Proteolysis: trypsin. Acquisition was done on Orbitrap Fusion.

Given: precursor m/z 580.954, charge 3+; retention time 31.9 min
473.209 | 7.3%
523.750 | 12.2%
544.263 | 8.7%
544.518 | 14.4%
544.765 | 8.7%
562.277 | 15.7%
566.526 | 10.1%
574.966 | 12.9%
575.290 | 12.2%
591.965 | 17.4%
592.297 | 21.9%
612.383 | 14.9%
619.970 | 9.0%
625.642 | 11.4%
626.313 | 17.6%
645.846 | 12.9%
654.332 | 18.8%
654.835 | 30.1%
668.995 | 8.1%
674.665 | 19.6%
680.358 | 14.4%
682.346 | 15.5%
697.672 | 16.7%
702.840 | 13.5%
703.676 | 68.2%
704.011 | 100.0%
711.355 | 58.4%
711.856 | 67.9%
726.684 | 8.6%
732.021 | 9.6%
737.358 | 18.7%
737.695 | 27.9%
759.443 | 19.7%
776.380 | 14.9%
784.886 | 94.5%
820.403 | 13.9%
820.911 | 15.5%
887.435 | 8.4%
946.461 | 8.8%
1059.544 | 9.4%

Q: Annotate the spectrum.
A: y5 = 680.358, y7 +EH = 946.461, y8 +L = 1059.544, y10++ +FT = 654.332, y11++ +N = 711.355, y12++ +F = 784.886, y13++ +A = 820.403, y11-NH3++ = 702.840, y12-NH3++ = 776.380, y10++ isotope = 654.835, y11++ isotope = 711.856, y13++ isotope = 820.911

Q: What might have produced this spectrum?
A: TAFNFTLEHFEKEK
Confidence: 0.99

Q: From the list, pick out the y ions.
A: y5, y7, y8, y10, y11, y12 and y13.